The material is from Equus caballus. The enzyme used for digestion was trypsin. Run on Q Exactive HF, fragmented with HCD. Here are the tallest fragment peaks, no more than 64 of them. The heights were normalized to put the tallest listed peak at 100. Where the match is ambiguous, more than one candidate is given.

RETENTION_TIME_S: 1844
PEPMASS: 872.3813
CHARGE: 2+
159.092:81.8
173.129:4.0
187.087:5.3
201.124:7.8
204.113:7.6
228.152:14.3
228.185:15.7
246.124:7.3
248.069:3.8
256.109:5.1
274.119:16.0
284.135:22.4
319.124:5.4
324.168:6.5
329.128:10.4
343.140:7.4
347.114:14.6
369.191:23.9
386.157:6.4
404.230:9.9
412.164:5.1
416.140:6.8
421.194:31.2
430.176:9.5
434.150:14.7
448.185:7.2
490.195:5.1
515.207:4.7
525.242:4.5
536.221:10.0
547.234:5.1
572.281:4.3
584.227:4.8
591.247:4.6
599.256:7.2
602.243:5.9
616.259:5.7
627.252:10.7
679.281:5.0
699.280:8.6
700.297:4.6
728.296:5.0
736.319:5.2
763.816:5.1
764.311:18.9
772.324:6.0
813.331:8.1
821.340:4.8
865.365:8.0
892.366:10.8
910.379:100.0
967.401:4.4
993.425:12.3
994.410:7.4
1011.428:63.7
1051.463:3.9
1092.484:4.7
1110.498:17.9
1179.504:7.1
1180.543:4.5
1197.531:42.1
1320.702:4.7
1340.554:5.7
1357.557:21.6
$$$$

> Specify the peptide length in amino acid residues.
It has 15 residues.

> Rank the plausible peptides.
{"ISWC(cam)SVTPNYDHHGA": 0.99}

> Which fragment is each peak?
159.092 Imm-W, 173.129 a2, 201.124 b2, 246.124 SW-CO internal, 248.069 C(cam)S internal, 256.109 SW-H2O internal, 274.119 SW internal, 284.135 y3, 319.124 WC(cam)-CO internal, 347.114 WC(cam) internal, 369.191 b3-H2O, 416.140 SWC(cam)-H2O internal, 421.194 y4, 434.150 SWC(cam) internal, 448.185 C(cam)SVT internal, 490.195 PNYD internal, 536.221 y5, 547.234 b4, 616.259 b5-H2O, 627.252 PNYDH internal, 679.281 y12 2+, 699.280 y6, 763.816 y13-NH3 2+, 764.311 PNYDHH internal, 772.324 y13 2+, 813.331 y7, 892.366 y8-H2O, 910.379 y8, 993.425 y9-H2O, 994.410 y9-NH3, 1011.428 y9, 1092.484 y10-H2O, 1110.498 y10, 1179.504 y11-H2O, 1197.531 y11, 1357.557 y12